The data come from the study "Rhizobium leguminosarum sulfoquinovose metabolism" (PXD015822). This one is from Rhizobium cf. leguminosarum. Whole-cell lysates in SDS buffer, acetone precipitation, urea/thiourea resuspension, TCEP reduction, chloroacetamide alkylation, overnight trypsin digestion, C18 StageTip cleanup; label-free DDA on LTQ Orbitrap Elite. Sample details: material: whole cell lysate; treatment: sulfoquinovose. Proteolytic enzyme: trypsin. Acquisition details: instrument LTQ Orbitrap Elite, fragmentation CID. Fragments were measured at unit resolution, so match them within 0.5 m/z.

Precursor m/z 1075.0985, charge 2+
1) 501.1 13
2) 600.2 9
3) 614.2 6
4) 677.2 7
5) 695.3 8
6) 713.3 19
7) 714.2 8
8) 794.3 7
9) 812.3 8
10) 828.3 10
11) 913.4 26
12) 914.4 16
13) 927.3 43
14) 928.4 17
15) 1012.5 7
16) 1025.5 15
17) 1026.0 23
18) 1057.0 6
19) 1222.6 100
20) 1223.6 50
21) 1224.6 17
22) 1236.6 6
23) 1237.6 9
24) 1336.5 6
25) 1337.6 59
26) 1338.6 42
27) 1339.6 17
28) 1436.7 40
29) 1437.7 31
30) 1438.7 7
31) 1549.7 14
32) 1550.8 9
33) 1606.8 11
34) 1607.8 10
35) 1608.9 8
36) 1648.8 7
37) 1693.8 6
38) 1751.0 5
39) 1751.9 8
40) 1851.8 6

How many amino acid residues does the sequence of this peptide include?
20 residues long.

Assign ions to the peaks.
501.1: y3+; 600.2: b7+ or y4+; 695.3: b8-H2O+ or y5-H2O+; 713.3: b8+ or y5+; 794.3: b9-H2O+; 812.3: b9+; 913.4: y7+; 914.4: y7+ isotope; 927.3: b10+; 928.4: b10+ isotope; 1012.5: y8+; 1026.0: y19++; 1222.6: y10+; 1223.6: y10+ isotope; 1236.6: b13+; 1337.6: y11+; 1338.6: y11+ isotope; 1436.7: y12+; 1437.7: y12+ isotope; 1549.7: b16+ or y13+; 1606.8: y14+; 1607.8: y14+ isotope; 1648.8: b17+; 1693.8: y15+; 1751.0: y16+; 1851.8: y17+

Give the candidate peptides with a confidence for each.
VPTTGSGLVDPLVSLLVYYR
Certainty: 99%

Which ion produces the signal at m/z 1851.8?
The peak at m/z 1851.8 belongs to y17+, i.e. the last 17 residues (TGSGLVDPLVSLLVYYR), charge 1+.